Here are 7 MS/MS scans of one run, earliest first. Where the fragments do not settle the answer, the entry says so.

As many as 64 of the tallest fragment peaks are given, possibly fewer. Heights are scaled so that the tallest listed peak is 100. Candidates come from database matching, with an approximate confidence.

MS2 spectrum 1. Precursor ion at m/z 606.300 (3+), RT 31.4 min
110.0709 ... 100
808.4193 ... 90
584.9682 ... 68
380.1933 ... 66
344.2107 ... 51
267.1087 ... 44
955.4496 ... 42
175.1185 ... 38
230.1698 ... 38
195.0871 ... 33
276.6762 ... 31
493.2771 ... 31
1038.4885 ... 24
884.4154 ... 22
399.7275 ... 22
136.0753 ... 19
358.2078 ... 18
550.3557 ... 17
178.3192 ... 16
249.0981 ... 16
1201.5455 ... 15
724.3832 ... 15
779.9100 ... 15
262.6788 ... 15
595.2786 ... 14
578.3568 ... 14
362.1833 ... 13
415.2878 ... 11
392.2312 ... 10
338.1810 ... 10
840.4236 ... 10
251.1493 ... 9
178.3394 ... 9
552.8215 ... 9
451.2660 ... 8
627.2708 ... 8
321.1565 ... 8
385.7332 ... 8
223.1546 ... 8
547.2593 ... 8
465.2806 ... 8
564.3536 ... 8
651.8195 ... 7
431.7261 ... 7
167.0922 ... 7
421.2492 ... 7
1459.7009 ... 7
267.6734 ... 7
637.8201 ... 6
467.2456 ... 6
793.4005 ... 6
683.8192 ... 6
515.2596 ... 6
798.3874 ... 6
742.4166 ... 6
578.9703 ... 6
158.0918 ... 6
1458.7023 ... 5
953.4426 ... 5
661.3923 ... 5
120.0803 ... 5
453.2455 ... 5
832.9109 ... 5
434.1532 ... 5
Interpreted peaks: H immonium = 110.07, Y immonium = 136.08, y1-17 = 158.09, a2 = 167.09, y1 = 175.12, b2 = 195.09, intact tag = 230.17, b3-18^2 = 267.67, b3^2 = 276.68, y2-17 = 321.16, y2 = 338.18, b4^2 = 358.21, b5^2 = 431.73, int. C[Carbamidomethyl]C[Carbamidomethyl]L = 434.15, y3 = 451.27, b6^2 = 467.25, b7^2 = 547.26, y4 = 564.35, parent-64^3 = 584.97, b8^2 = 627.27, b9^2 = 683.82, y5 = 724.38, y11-64^2 = 808.42, y11^2 = 840.42, y6 = 884.42, y7 = 955.45, y8-64 = 1038.49, y9-64 = 1201.55
Suggested sequence: HGK[TMT6plex]YM[Oxidation]AC[Carbamidomethyl]C[Carbamidomethyl]LLYR [99%]
Molecular formula: C76[13C]4H126N21[15N]O20S3; Matched intensity: 57%; Precursor neutral mass: 1815.878 Da

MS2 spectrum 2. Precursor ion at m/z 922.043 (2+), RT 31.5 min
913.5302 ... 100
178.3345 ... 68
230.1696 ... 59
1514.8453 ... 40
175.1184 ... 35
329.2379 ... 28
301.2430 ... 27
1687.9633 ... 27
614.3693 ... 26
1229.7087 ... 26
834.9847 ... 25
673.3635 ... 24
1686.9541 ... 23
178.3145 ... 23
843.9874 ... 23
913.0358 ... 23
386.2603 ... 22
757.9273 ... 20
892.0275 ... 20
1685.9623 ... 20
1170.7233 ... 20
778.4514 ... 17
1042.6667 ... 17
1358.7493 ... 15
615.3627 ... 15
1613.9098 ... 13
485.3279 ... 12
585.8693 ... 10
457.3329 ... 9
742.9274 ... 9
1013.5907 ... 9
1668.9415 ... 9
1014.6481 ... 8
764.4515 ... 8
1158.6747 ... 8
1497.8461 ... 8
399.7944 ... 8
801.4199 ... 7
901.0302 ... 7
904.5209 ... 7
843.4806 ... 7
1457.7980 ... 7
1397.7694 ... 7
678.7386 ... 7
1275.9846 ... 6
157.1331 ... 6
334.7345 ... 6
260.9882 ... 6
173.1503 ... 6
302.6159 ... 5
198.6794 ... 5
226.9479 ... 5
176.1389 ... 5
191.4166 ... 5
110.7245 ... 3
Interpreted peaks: y1 = 175.12, intact tag = 230.17, a1 = 301.24, b1 = 329.24, b2 = 386.26, a3 = 457.33, b3 = 485.33, b7^2 = 585.87, b4 = 614.37, y9^2 = 615.36, y6 = 673.36, b10^2 = 742.93, y12^2 = 757.93, b11^2 = 778.45, y7 = 801.42, b12^2 = 834.98, parent-18^2 = 913.04, parent-17^2 = 913.53, b6 = 1042.67, y8 = 1158.67, b7 = 1170.72, y9 = 1229.71, y10 = 1358.75, y12 = 1514.85
Suggested sequence: [TMT6plex]-VGVEAK[TMT6plex]QP[Oxidation]NSAIR [70%]
Precursor neutral mass: 1842.071 Da

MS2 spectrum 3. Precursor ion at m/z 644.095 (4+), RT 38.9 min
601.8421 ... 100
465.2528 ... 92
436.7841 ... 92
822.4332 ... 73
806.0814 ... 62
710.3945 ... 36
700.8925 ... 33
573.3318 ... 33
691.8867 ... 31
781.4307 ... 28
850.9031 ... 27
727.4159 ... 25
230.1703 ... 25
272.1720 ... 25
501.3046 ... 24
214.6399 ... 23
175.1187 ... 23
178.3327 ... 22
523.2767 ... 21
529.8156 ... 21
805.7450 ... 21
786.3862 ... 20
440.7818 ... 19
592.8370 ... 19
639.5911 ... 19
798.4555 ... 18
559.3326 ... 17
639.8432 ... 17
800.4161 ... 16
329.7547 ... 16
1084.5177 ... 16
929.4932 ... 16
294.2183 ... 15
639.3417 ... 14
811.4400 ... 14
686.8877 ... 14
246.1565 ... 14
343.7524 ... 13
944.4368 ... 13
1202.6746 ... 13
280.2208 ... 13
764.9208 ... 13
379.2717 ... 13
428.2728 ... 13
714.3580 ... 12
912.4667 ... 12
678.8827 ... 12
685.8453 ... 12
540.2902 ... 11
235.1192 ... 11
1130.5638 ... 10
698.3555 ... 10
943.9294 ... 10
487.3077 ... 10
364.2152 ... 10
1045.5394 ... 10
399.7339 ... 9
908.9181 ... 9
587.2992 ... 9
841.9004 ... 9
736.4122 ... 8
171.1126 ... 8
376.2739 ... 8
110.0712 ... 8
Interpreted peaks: int. VA = 171.11, y1 = 175.12, y3^2 = 214.64, intact tag = 230.17, y2 = 272.17, b1^2 = 294.22, b2^2 = 343.75, y6^2 = 364.22, b3^2 = 379.27, y7^2 = 399.73, y3 = 428.27, b4^2 = 436.78, y8^2 = 465.25, b5^2 = 501.30, b6^2 = 529.82, y4-17 = 540.29, b7^2 = 573.33, b8-18^2 = 592.84, b8^2 = 601.84, parent-18^4 = 639.34, parent-17^4 = 639.59, parent-17^4 13C = 639.84, y13^2 = 685.85, b10-18^2 = 691.89, b10^2 = 700.89, y6-17 = 710.39, y14^2 = 714.36, y6 = 727.42, b11^2 = 736.41, b12^2 = 764.92, y7-17 = 781.43, y16^2 = 786.39, y7 = 798.46, b13^2 = 822.43, y17-18^2 = 841.90, y17^2 = 850.90, y8-17 = 912.47, y8 = 929.49, y19^2 = 943.93, y19^2 13C = 944.44, y10-17 = 1084.52, b8 = 1202.67
Suggested sequence: [TMT6plex]-K[TMT6plex]VADEGSGPTAGDMAGLERPR picked at isotope +1 [99%]
Molecular formula: C102[13C]8H184N30[15N]2O36S; Matched intensity: 75%; Protein: Uncharacterized protein KIAA1671 (KIAA1671, Q9BY89); Precursor neutral mass: 2572.351 Da (M+1 peak)

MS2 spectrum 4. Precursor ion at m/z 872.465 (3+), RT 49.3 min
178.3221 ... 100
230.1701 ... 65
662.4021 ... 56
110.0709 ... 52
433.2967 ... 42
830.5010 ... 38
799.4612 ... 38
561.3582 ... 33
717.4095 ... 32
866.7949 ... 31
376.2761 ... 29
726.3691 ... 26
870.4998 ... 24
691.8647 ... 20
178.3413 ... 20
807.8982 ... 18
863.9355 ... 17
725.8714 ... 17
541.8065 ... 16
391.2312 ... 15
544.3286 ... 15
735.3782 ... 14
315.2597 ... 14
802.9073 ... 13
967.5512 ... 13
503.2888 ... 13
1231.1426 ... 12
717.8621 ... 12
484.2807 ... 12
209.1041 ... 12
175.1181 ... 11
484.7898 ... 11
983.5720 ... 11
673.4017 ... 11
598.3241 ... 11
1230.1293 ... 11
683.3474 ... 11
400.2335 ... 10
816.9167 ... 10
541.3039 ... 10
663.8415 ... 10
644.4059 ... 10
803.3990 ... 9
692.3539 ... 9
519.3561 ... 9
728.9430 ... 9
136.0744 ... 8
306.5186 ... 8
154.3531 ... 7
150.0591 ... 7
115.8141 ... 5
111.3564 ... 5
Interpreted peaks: H immonium = 110.07, Y immonium = 136.07, int. AH = 209.10, intact tag = 230.17, a1 = 315.26, y1 = 376.28, y5-18^2 = 391.23, y5^2 = 400.23, y2 = 433.30, b6^2 = 484.28, b2 = 503.29, b7^2 = 541.30, b7^2 13C = 541.81, y3-17 = 544.33, y3 = 561.36, b8^2 = 598.32, y4 = 662.40, b4 = 717.41, b11-18^2 = 725.87, b11-17^2 = 726.37, y5 = 799.46, b12-17^2 = 807.90, b5 = 830.50, b13-18^2 = 863.94, y6 = 870.50, b6 = 967.55, y7 = 983.57
Suggested sequence: [TMT6plex]-LC[Carbamidomethyl]LTLHNNEGSYLAHTQGK[TMT6plex] picked at isotope +1 [99%]
Molecular formula: C108[13C]8H186N30[15N]2O34S; Matched intensity: 63%; Protein: Splicing factor 3A subunit 2 (SF3A2, Q15428); Precursor neutral mass: 2614.373 Da (M+1 peak)

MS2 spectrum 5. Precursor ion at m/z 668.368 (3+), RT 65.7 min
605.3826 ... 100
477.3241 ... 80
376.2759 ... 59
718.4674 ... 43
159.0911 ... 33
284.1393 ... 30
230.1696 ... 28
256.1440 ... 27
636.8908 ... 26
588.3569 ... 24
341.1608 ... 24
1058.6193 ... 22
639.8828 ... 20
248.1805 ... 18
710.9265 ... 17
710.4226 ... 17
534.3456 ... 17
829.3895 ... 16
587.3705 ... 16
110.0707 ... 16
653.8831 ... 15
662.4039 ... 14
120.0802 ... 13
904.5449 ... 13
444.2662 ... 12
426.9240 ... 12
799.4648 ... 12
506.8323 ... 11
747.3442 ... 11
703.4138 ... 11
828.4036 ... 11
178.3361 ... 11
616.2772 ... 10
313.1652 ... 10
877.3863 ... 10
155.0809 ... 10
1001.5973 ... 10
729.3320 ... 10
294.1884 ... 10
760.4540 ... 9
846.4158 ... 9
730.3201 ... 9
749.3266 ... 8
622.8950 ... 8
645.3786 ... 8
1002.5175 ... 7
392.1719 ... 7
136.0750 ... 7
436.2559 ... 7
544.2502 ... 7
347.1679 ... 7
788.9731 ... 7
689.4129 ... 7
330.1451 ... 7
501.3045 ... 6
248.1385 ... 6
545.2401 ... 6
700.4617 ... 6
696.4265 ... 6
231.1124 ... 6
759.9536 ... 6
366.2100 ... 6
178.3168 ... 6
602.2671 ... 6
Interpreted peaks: F immonium = 120.08, int. GP = 155.08, W immonium = 159.09, intact tag = 230.17, a2 = 248.14, int. PW-28 = 256.14, int. PW = 284.14, y3-18^2 = 294.19, b3-17 = 330.15, int. GPW = 341.16, b3 = 347.17, y1 = 376.28, y5-17^2 = 444.27, y2 = 477.32, y6^2 = 501.30, b5-18 = 544.25, b5-17 = 545.24, y3-18 = 587.37, y3-17 = 588.36, y3 = 605.38, b6-17 = 616.28, y4-18 = 700.46, y4 = 718.47, b7-18 = 729.33, b7-17 = 730.32, b7 = 747.34, b8-18 = 828.40, b8-17 = 829.39, b8 = 846.42, y5 = 904.54, y6 = 1001.60, y7 = 1058.62
Suggested sequence: QFASQANVVGPWIQTK[TMT6plex] [99%]
Molecular formula: C89[13C]4H144N23[15N]O25; Matched intensity: 66%; Protein: Alpha-actinin-4 (ACTN4, O43707); Precursor neutral mass: 2002.082 Da

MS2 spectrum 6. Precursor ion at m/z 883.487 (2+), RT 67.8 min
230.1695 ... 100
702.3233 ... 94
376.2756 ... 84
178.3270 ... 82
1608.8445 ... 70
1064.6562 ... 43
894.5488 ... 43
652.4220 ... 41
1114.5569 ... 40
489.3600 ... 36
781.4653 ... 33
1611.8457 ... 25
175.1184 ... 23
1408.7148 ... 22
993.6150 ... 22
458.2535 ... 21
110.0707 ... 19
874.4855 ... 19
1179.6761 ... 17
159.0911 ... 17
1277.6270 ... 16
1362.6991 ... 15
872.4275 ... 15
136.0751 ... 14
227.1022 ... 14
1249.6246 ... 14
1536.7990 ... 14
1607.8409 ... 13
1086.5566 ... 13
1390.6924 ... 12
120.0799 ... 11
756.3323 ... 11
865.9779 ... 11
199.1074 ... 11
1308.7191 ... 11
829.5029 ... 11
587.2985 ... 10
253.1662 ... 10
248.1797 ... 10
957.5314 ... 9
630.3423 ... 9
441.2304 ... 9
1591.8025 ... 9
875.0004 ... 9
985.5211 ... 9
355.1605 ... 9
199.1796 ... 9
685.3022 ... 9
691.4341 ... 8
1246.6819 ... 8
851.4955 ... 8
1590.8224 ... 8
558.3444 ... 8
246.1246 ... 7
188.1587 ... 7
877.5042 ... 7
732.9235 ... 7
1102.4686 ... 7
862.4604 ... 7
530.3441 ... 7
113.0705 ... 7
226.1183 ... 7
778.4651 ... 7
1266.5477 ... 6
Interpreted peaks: Y immonium = 136.08, intact tag = 230.17, y1 = 376.28, b4-17 = 441.23, b4 = 458.25, y2 = 489.36, b5 = 587.30, y3 = 652.42, b6-17 = 685.30, b6 = 702.32, y10^2 = 732.92, b7-17 = 756.33, y4 = 781.47, b8 = 872.43, parent-18^2 = 874.49, y5 = 894.55, b9 = 985.52, y6 = 993.62, y7 = 1064.66, a10 = 1086.56, b10 = 1114.56, y8 = 1179.68, a11 = 1249.62, b11 = 1277.63, y9 = 1308.72, a12 = 1362.70, b12 = 1390.69
Suggested sequence: GMLREDAVLEYLK[TMT6plex] [99%]
Molecular formula: C76[13C]4H133N18[15N]O23S; Matched intensity: 59%; Protein: Moesin (MSN, P26038); Precursor neutral mass: 1764.959 Da

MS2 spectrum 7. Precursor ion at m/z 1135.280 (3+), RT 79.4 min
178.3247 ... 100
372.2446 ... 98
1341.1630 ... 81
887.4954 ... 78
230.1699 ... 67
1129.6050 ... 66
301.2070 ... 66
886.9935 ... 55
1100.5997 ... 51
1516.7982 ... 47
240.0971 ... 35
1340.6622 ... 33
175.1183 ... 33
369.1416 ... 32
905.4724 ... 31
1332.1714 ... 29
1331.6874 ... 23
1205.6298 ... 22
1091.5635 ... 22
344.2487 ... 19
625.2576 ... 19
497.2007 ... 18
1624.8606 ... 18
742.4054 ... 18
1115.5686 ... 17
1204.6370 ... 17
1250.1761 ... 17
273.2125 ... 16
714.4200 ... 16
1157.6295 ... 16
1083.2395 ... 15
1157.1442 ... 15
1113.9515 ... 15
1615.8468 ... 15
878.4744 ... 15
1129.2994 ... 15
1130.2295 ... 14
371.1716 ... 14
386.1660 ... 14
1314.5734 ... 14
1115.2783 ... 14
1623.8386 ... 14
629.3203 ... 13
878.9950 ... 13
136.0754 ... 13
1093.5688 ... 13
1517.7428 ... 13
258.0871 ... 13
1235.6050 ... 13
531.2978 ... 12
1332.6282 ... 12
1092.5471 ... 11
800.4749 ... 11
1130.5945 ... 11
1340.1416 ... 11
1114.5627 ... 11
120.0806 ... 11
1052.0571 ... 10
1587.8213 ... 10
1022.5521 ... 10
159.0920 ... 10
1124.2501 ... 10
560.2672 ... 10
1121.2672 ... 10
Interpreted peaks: Y immonium = 136.08, W immonium = 159.09, y1 = 175.12, intact tag = 230.17, a1 = 273.21, b1 = 301.21, a2 = 344.25, int. PC[Carbamidomethyl]I = 371.17, b2 = 372.24, y4 = 531.30, b4 = 629.32, a5 = 714.42, b5 = 742.41, y13-17^2 = 878.47, y13^2 = 886.99, y13^2 13C = 887.50, b6 = 905.47, b8 = 1204.64, b8 13C = 1205.63
Suggested sequence: [TMT6plex]-AAPC[Carbamidomethyl]IYWLPLTDSQIVQK[TMT6plex]EAERAER picked at isotope +1 [75%]; alternatively [TMT6plex]-AAPC[Carbamidomethyl]IYWLPLTDSQIVQ[Deamidated]K[TMT6plex]EAERAER [10%]; alternatively [TMT6plex]-AAPC[Carbamidomethyl]IYWLPLTDSQ[Deamidated]IVQK[TMT6plex]EAERAER [5%]
Protein: Apoptotic chromatin condensation inducer in the nucleus (ACIN1, Q9UKV3); Precursor neutral mass: 3402.818 Da (M+1 peak)

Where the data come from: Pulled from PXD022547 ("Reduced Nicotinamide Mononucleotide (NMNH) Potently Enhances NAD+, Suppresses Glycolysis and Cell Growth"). Organism: Homo sapiens. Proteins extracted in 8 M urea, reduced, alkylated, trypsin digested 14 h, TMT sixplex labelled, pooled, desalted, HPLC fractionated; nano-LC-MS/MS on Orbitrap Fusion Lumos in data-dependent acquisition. Sample conditions: material: cultured cells. Proteolytic enzyme: trypsin. The instrument was Orbitrap Fusion Lumos, and the fragmentation method was HCD.